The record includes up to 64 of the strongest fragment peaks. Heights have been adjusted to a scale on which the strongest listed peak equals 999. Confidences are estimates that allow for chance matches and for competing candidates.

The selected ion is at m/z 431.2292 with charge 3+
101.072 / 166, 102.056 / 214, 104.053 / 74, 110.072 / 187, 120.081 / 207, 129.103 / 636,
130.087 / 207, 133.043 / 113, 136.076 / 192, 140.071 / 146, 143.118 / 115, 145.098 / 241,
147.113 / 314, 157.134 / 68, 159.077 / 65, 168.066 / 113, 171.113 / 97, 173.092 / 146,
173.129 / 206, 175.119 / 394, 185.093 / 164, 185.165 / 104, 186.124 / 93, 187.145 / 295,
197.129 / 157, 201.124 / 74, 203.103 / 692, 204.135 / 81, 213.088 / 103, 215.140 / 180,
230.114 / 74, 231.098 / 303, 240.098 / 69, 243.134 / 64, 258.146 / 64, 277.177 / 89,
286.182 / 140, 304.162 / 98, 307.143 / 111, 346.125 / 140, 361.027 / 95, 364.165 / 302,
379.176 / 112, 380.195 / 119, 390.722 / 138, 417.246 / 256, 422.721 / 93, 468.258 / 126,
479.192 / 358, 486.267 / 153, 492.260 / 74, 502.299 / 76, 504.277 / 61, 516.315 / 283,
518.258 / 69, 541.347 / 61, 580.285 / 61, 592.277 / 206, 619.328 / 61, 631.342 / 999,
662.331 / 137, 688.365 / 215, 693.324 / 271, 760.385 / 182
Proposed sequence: GKVNSITLDGC[Carbamidomethyl]K
Confidence in the match: 99%
Elemental formula: C53H94N16O19S; Calculated monoisotopic mass: 1290.6602 Da; Mass error: +4.3 ppm; Intensity explained: 26%; Bonds covered: 8 of 11; Source protein: Adenylyl cyclase-associated protein (LOC116292297, A0A6P8HGA7); Measured neutral mass: 1290.666 Da
What each peak is: 129.103 = y1-H2O | 479.192 = y4 | 147.113 = y1 | 364.165 = y3 | 693.324 = y6 | 130.087 = y1-NH3 | 592.277 = y5 | 486.267 = b5 | 468.258 = b5-H2O | 133.043 = imm. C(cam) | 307.143 = y2 | 186.124 = b2 | 240.098 = y4²⁺

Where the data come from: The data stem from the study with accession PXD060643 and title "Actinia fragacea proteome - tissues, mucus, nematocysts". Taxonomy: Actinia fragacea. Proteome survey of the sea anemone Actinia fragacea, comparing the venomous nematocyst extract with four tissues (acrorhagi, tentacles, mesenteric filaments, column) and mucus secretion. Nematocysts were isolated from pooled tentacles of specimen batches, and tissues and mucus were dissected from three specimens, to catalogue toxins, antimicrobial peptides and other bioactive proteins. Recorded for this sample: extract: SDT buffer protein extract, trypsin digest. Digestion was done with trypsin. Setup: Q Exactive HF, HCD.